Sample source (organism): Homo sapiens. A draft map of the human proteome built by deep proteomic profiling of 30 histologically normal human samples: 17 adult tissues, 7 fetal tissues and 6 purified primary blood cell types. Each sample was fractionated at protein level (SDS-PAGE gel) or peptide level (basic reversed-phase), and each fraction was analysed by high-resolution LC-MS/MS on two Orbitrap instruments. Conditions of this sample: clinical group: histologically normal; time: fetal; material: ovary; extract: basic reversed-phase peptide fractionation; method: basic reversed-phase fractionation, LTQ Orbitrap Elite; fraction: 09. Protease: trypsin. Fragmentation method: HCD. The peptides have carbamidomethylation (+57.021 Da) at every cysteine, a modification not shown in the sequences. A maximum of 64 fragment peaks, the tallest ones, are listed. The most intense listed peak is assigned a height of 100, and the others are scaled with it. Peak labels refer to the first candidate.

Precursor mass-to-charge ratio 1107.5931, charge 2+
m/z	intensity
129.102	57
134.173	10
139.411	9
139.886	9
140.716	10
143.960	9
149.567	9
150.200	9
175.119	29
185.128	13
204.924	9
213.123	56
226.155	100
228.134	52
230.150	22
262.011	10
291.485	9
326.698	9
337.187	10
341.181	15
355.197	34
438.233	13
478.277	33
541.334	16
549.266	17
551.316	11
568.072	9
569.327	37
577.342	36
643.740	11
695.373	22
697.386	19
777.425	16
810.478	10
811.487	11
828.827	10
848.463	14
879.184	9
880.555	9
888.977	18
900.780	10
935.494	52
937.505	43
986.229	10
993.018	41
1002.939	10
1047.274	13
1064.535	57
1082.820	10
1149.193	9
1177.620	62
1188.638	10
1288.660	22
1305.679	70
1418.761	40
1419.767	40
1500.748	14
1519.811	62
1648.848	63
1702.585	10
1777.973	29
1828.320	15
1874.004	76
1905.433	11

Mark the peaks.
y1 +R at 175.119, y4 +GFV at 478.277, y5 +V at 577.342, y7 +AE at 777.425, y8 +A at 848.463, y9 +S at 935.494, y10 +E at 1064.535, y11 +L at 1177.620, y12 +Q at 1305.679, y13 +L at 1418.761, y14 +T at 1519.811, y15 +E at 1648.848, y16++ +K at 888.977, y17 +P at 1874.004, y17++ at 937.505, b2 +(ac)-AV at 213.123, b3 +Q at 341.181, b4 +P at 438.233, b6 +KE at 695.373, y12-NH3 at 1288.660, y18-NH3++ at 993.018, a2 at 185.128, int(PK) at 226.155, int(VQ) at 228.134, int(PKE-H2O) at 337.187, int(PKE) at 355.197, int(PKETL) at 569.327, int(PKETLQ) at 697.386, y13 M+1 at 1419.767

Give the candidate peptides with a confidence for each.
(ac)-AVQPKETLQLESAAEVGFVR (99%)

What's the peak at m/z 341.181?
The signal at m/z 341.181 corresponds to b3, namely the first 3 residues (AVQ), charge 1+.

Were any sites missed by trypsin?
Yes, 1; the enzyme did not cut after K5.